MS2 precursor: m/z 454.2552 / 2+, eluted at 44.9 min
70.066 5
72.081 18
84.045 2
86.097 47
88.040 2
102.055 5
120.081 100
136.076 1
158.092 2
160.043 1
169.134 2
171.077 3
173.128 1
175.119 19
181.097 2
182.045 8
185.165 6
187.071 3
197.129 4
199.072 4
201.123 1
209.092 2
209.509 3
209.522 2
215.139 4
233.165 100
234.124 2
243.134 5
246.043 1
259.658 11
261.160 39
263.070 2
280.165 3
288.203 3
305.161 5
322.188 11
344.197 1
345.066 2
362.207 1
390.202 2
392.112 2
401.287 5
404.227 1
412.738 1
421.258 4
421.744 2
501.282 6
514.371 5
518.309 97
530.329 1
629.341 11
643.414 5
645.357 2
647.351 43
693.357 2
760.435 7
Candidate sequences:
1. FLEPVFR 99%
Mods: none | Monoisotopic mass: 906.4963 Da | Observed mass: 906.496 Da
Fragment matches: 70.066 [immonium P]; 72.081 [immonium V]; 84.045 [immonium E-H2O]; 86.097 [immonium L/I]; 102.055 [immonium E]; 120.081 [immonium F]; 158.092 [y1-NH3]; 169.134 [PV-CO internal]; 175.119 [y1]; 197.129 [PV internal]; 215.139 [LE-CO internal]; 233.165 [a2]; 243.134 [LE internal]; 259.658 [y4^2]; 261.160 [b2]; 305.161 [y2-NH3]; 322.188 [y2]; 344.197 [PVF internal]; 362.207 [a3]; 390.202 [b3]; 404.227 [y3-NH3]; 421.258 [y3]; 501.282 [y4-NH3]; 518.309 [y4]; 629.341 [y5-H2O]; 647.351 [y5]; 760.435 [y6]

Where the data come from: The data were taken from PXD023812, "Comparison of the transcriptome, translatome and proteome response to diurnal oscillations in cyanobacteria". Organism: Synechocystis sp. PCC 6803 substr. GT-I. Sample conditions: strain: PCC 6803 substrain GT-I; material: cells; medium: BG-11; setting: turbidostat photobioreactor, artificial day-night light regime, 7% CO2. Enzyme used for proteolysis: trypsin. The peptide ions were fragmented by HCD; the mass spectrometer was Q Exactive HF.